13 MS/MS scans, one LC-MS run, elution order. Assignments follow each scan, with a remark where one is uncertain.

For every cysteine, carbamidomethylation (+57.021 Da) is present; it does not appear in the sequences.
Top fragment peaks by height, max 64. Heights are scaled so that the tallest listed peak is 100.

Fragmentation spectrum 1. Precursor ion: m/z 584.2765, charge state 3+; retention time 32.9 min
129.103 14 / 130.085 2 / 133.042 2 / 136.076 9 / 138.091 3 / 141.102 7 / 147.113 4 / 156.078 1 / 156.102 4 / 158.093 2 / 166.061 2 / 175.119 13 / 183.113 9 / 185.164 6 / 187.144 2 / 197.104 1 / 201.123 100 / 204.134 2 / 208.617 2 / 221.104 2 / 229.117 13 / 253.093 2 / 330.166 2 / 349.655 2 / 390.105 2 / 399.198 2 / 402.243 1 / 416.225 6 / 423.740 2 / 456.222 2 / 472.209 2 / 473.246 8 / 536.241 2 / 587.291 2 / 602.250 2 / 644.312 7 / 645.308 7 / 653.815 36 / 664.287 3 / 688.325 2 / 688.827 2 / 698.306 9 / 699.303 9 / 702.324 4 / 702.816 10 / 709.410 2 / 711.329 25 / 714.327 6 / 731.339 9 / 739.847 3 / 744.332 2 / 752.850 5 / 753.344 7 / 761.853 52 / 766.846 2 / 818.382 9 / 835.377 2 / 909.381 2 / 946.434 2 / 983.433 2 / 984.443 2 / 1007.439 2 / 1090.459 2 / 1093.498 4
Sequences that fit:
  DLTN[+0.9840]GRFQSSGNGPGSR, probability 90%
PTMs: deamidation on N4
Assigned peaks: a2 at 201.123, y15^2 at 761.853, y13^2 at 653.815, y14^2 at 711.329, b2 at 229.117, y1 at 175.119, y14-NH3^2 at 702.816, y8 at 731.339, y9 at 818.382, y5 at 473.246, y15-NH3^2 at 753.344, y13-NH3^2 at 645.308, y7 at 644.312, y4 at 416.225, y15-H2O^2 at 752.850, y11 at 1093.498, y14-H2O^2 at 702.324, y5-NH3 at 456.222, y4-NH3 at 399.198, y1-NH3 at 158.093, y4^2 at 208.617, y6 at 587.291, y10 at 946.434, b3 at 330.166

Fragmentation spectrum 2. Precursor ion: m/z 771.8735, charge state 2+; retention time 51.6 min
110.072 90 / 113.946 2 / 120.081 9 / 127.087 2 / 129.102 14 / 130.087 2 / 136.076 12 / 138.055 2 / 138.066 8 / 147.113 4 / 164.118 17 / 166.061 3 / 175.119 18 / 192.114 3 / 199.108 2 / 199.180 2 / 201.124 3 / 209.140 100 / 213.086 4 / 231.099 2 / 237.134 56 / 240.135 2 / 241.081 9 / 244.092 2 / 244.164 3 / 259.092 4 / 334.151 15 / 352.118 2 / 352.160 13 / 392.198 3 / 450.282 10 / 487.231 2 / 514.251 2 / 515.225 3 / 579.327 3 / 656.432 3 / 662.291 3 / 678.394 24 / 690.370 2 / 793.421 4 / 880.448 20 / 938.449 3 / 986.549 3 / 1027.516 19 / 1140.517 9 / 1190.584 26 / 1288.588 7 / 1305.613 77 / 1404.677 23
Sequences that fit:
  HVDYFSDVEKFR picked at isotope +1, probability 99%
PTMs: none
Assigned peaks: a2 at 209.140, immonium H at 110.072, y10 at 1305.613, b2 at 237.134, y9 at 1190.584, y5 at 678.394, y11 at 1404.677, y7 at 880.448, y8 at 1027.516, y1 at 175.119, b3-H2O at 334.151, b3 at 352.160, immonium Y at 136.076, y3 at 450.282, immonium F at 120.081, y10-NH3 at 1288.588, y6 at 793.421, b4 at 515.225, b5 at 662.291, y4 at 579.327, a4 at 487.231

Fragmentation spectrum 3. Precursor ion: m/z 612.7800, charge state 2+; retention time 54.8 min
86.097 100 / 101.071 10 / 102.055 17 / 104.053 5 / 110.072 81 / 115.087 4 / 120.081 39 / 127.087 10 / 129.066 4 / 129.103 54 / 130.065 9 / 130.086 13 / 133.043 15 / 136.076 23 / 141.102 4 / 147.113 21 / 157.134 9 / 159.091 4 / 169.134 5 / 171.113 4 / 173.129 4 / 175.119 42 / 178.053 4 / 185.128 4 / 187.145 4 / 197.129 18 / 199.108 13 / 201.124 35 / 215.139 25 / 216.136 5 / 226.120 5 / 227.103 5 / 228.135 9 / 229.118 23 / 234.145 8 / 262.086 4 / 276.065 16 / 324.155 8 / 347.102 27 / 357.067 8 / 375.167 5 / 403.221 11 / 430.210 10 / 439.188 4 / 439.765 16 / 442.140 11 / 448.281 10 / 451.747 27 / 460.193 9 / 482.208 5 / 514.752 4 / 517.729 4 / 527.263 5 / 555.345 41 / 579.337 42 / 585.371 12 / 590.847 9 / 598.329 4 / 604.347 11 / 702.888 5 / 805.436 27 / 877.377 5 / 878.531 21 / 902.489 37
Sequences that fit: unassigned

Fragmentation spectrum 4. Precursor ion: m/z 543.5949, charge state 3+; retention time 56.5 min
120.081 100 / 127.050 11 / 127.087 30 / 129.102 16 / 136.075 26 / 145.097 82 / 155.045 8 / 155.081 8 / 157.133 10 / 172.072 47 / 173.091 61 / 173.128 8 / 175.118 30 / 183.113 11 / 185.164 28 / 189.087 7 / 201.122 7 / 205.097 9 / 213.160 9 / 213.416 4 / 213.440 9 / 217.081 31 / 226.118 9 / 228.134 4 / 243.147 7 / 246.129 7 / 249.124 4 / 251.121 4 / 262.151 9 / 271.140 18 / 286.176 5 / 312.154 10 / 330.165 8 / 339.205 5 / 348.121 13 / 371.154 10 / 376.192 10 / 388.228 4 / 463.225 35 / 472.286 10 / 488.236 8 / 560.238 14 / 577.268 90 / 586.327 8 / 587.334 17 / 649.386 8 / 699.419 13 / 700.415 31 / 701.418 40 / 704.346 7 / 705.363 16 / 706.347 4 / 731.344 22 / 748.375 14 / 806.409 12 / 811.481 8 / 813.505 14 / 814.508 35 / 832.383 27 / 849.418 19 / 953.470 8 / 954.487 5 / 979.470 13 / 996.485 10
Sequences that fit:
  TAISEMFTK[+43.0058]NSNSR, probability 90%
PTMs: carbamylation on K9
Assigned peaks: immonium F at 120.081, y5 at 577.268, a2 at 145.097, b2 at 173.091, y4 at 463.225, int(SE) at 217.081, y1 at 175.118, y7-NH3 at 832.383, y6-NH3 at 731.344, y7 at 849.418, y6 at 748.375, y5-NH3 at 560.238, int(SEM) at 348.121, int(IS-H2O) at 183.113, y3 at 376.192, y8 at 996.485, int(ISE-H2O) at 312.154, y2 at 262.151, int(IS-CO) at 173.128, b2-H2O at 155.081, int(ISE) at 330.165, int(SE-CO) at 189.087, int(IS) at 201.122, b3 at 286.176, int(FT) at 249.124

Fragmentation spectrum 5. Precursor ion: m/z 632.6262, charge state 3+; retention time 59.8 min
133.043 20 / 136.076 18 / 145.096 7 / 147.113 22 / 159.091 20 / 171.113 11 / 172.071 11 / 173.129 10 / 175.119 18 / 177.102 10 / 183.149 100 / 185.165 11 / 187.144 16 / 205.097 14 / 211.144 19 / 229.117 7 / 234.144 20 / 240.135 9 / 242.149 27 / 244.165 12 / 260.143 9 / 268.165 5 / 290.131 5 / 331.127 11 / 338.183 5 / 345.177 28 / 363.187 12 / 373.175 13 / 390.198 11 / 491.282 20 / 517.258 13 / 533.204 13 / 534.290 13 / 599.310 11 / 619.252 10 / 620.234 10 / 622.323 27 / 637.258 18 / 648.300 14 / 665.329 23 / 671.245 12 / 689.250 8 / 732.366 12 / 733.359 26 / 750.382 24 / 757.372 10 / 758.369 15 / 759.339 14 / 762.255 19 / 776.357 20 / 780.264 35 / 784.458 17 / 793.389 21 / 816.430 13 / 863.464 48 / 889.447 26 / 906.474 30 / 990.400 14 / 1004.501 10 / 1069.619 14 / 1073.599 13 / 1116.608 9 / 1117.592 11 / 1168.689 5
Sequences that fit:
  LGSDCSCPILQMK[+43.0058]ESK, probability 90%
PTMs: carbamylation on K13
Assigned peaks: b7 at 780.264, y7 at 906.474, y3-H2O at 345.177, y7-NH3 at 889.447, y5 at 665.329, y1 at 147.113, y6 at 793.389, immonium C(cam) at 133.043, y6-NH3 at 776.357, y2 at 234.144, b7-H2O at 762.255, b9 at 990.400, y5-NH3 at 648.300, b5 at 533.204, b4 at 373.175, y4 at 534.290, y4-NH3 at 517.258, y3 at 363.187, b2 at 171.113, b6 at 620.234, b3-H2O at 240.135, y9 at 1116.608

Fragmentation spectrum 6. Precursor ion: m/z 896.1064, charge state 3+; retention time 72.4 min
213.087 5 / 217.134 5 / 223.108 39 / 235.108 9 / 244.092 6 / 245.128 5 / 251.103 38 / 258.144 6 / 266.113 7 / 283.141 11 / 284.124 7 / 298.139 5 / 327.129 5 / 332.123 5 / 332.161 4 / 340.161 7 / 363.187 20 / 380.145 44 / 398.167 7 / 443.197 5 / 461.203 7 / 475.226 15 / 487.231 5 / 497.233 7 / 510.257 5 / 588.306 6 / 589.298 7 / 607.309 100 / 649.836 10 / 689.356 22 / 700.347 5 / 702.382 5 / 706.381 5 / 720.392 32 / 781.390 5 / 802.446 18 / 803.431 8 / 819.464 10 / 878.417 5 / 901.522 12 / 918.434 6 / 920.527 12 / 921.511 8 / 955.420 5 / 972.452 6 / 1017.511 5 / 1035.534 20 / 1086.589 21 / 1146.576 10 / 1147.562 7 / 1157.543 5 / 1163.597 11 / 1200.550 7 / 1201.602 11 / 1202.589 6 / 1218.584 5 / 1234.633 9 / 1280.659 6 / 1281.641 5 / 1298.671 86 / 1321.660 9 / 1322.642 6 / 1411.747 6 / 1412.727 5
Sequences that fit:
  EK[+43.0058]GFNKENIDFSAQDTVLPFSEK, probability 90%
PTMs: carbamylation on K2
Assigned peaks: y5 at 607.309, y6 at 720.392, y3 at 363.187, y9 at 1035.534, y7-NH3 at 802.446, y10 at 1163.597, b2-H2O at 283.141, y7 at 819.464, y10-NH3 at 1146.576, y11 at 1234.633, y12 at 1321.660, y5-H2O at 589.298, int(PFSE) at 461.203, b3-H2O at 340.161, b2-NH3 at 284.124, b8-H2O at 972.452, y2-H2O at 258.144, y4 at 510.257, y6-H2O at 702.382, b10 at 1218.584, b4-H2O at 487.231, int(PFS) at 332.161

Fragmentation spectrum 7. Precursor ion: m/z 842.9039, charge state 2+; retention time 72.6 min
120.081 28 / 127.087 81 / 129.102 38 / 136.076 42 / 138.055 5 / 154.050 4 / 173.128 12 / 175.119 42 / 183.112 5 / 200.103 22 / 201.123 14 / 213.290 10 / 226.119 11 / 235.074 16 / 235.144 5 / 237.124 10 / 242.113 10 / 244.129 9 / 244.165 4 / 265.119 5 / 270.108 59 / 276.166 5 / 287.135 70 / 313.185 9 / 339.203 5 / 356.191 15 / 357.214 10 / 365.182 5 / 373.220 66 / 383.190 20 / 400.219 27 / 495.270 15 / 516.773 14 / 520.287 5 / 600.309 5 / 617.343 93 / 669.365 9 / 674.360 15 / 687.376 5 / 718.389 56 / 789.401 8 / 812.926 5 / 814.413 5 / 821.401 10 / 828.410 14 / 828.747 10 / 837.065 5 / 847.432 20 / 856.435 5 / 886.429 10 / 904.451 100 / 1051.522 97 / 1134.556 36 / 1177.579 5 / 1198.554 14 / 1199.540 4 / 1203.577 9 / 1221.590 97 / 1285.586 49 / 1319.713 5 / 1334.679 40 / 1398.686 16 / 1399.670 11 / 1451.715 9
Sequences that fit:
  [+43.0058]-DKLSM[+15.9949]FGETPFPTR, probability 55%
  DK[+43.0058]LSM[+15.9949]FGETPFPTR, probability 35%
Localization is not certain.
Assigned peaks for the first candidate: y8 at 904.451, y9 at 1051.522, y11-CH4SO at 1221.590, y5 at 617.343, b2 at 287.135, y3 at 373.220, b2-NH3 at 270.108, y6 at 718.389, y11 at 1285.586, y1 at 175.119, y12-CH4SO at 1334.679, y10-CH4SO at 1134.556, immonium F at 120.081, b3 at 400.219, b3-NH3 at 383.190, y7 at 847.432, int(SM[+15.9949]) at 235.074, y3-NH3 at 356.191, y10 at 1198.554, int(LS) at 201.123, int(LS-CO) at 173.128, y5-NH3 at 600.309, y4 at 520.287, int(LS-H2O) at 183.112, y2 at 276.166

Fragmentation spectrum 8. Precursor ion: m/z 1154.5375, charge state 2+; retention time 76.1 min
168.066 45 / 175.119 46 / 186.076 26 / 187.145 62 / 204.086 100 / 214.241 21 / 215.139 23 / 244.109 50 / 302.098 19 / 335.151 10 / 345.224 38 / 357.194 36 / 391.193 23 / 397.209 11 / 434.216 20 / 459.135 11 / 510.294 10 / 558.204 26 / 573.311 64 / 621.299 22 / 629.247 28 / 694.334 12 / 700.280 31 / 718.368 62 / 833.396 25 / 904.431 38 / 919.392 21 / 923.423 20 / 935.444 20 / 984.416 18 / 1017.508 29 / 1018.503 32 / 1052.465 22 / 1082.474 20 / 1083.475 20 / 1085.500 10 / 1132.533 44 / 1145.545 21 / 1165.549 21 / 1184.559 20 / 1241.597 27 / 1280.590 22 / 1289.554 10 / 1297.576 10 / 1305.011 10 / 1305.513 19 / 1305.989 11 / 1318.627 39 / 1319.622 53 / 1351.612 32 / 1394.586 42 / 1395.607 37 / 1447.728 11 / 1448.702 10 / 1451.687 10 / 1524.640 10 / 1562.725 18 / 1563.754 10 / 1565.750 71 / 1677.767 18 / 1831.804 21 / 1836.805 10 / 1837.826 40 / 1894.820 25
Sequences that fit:
  WGIICDDKWDIADANVVCR picked at isotope +2, probability 99%
PTMs: only the fixed ones
Assigned peaks: y6 at 718.368, y11 13C at 1319.622, b2 at 244.109, y1 at 175.119, y10 at 1132.533, y11 at 1318.627, y8 at 904.431, b3 at 357.194, y9 13C at 1018.503, y9 at 1017.508, y7 at 833.396, y3 at 434.216, b10 at 1289.554, y15 at 1836.805, y2 at 335.151

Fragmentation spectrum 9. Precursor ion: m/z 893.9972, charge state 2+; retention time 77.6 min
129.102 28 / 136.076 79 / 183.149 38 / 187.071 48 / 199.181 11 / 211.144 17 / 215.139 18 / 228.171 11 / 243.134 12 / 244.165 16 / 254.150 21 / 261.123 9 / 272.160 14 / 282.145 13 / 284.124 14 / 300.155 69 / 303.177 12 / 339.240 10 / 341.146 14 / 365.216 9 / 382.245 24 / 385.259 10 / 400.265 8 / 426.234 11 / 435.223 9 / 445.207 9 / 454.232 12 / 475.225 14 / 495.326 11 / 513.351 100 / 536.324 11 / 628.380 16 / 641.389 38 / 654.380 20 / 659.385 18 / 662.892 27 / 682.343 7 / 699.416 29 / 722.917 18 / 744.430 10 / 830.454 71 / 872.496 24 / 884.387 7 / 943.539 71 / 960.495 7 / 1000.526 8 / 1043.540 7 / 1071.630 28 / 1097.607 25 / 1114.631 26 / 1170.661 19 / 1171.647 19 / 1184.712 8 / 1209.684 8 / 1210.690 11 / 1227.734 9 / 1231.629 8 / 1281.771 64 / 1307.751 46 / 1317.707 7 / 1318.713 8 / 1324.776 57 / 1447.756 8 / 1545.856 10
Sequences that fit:
  EGIYPIK[+43.0058]IMADLRPK, probability 85%
PTMs: carbamylation on K7
Assigned peaks: y4 at 513.351, immonium Y at 136.076, y7 at 830.454, y8 at 943.539, b3 at 300.155, y11 at 1324.776, b2 at 187.071, y11-NH3 at 1307.751, int(PI-CO) at 183.149, y6 at 699.416, y1-H2O at 129.102, y11^2 at 662.892, y9 at 1114.631, y9-NH3 at 1097.607, int(PIK[+43.0058]) at 382.245, y11-NH3^2 at 654.380, int(PI) at 211.144, y2 at 244.165, y5 at 628.380, a3 at 272.160, b3-H2O at 282.145, y10-NH3 at 1210.690, int(PIK[+43.0058]I) at 495.326, y12^2 at 744.430, b4-H2O at 445.207, y10 at 1227.734, int(YP) at 261.123, y3 at 400.265

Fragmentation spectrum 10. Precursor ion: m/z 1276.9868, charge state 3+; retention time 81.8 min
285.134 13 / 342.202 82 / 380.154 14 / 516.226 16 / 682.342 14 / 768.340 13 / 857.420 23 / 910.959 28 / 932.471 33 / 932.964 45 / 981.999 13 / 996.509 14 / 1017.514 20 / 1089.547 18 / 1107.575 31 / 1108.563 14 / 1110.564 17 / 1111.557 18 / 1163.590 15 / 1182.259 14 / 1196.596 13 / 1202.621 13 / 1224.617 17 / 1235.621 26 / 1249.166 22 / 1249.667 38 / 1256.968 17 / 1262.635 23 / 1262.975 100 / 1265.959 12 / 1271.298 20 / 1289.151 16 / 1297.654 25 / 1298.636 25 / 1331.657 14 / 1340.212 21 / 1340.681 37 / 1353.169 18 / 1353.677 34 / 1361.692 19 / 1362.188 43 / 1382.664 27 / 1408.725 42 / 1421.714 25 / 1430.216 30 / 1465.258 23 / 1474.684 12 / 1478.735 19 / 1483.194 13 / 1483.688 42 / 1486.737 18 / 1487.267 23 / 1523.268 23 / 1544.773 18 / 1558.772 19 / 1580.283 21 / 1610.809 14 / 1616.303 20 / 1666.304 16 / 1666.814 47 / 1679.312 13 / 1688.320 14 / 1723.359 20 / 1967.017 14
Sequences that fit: unassigned

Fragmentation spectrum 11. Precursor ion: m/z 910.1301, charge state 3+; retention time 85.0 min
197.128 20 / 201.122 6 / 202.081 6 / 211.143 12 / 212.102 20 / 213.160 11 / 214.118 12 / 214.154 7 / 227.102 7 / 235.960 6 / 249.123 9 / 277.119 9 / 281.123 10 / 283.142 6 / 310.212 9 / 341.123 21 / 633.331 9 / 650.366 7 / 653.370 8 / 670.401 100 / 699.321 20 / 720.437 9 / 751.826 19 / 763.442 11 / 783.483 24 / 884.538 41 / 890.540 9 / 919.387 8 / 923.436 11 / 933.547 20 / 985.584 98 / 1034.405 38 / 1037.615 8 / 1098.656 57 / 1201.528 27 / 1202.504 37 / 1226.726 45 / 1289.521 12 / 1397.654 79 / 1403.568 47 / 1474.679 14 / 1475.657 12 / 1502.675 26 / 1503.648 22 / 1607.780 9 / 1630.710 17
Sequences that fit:
  WN[-17.0265]GYCVRDPASNVQITTIPWIVR, probability 65%
Assigned peaks: y5 at 670.401, y8 at 985.584, y9 at 1098.656, b12 at 1403.568, y10 at 1226.726, y7 at 884.538, b8 at 1034.405, b10 at 1202.504, b13 at 1502.675, y6 at 783.483, b3 at 341.123, b13^2 at 751.826, b14 at 1630.710, b11 at 1289.521, int(NV) at 214.118, int(IP) at 211.143, int(IV) at 213.160, b7 at 919.387, y5-NH3 at 653.370, int(SN) at 202.081

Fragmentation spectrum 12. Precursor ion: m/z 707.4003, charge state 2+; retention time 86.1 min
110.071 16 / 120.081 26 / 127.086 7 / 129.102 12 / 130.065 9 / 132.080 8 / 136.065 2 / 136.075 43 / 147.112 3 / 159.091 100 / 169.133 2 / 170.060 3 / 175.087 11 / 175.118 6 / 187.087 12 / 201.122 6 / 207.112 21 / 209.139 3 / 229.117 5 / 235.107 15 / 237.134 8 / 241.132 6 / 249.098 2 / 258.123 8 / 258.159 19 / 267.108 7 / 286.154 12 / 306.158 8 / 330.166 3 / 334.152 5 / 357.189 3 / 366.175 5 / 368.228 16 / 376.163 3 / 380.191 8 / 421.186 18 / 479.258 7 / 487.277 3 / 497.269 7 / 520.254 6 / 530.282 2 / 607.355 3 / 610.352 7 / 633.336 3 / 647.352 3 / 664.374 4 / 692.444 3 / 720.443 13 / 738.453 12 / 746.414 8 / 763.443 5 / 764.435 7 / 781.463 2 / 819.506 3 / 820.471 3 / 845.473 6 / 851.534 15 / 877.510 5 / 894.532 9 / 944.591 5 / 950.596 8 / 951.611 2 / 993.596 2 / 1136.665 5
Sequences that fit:
  YAWVLK[+43.0058]LEHVL, probability 90%
PTMs: carbamylation on K6
Assigned peaks: immonium W at 159.091, immonium Y at 136.075, a2 at 207.112, int(WV-CO) at 258.159, b3 at 421.186, y3 at 368.228, immonium H at 110.071, b2 at 235.107, int(WV) at 286.154, y7 at 894.532, int(HV) at 237.134, int(AW) at 258.123, int(LEH) at 380.191, y4 at 497.269, y6-NH3 at 764.435, int(EH) at 267.108, y4-H2O at 479.258, y5 at 610.352, b4 at 520.254, int(EHV) at 366.175, y7-NH3 at 877.510, y6-H2O at 763.443, int(HV-CO) at 209.139, int(AWV) at 357.189, b5 at 633.336, int(EH-H2O) at 249.098, y8 at 993.596

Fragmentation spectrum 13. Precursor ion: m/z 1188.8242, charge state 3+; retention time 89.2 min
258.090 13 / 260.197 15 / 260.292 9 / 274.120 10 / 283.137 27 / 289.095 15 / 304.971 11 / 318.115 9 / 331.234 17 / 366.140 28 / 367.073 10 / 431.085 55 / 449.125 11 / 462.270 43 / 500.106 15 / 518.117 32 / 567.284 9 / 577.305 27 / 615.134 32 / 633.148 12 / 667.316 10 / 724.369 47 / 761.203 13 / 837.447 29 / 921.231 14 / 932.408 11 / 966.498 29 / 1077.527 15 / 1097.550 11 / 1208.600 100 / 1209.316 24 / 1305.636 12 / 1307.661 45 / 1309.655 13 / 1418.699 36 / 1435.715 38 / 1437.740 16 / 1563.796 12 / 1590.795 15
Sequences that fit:
  CDDGSDQCQCM[+15.9949]HSQCIKQVNQELFDMALK picked at isotope +3, probability 30%
  CDDGSDQCQCM[+15.9949]HSQ[+0.9840]CIKQVNQELFDMALK picked at isotope +2, probability 25%
  CDDGSDQCQ[+0.9840]CM[+15.9949]HSQCIKQVNQELFDMALK picked at isotope +2, probability 20%
  CDDGSDQ[+0.9840]CQCM[+15.9949]HSQCIKQVNQELFDMALK picked at isotope +2, probability 15%
The 1 Da shift has two readings: isotope or deamidation.
Assigned peaks for the first candidate: y10 at 1208.600, y6 at 724.369, y11 at 1307.661, y4 at 462.270, y12 at 1435.715, y12-NH3 at 1418.699, y8 at 966.498, y7 at 837.447, y5 at 577.305, b10-NH3 at 1209.316, y3 at 331.234, y2 at 260.197, int(QC) at 289.095, y9-NH3 at 1077.527, b8-NH3 at 921.231, b7-NH3 at 761.203, y13 at 1563.796, int(CQC) at 449.125, int(CI) at 274.120

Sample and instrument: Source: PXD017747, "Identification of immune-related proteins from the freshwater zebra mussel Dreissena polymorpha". Derived from Dreissena polymorpha. Proteins were subjected to digestion with trypsin. For these measurements the instrument was Q Exactive HF.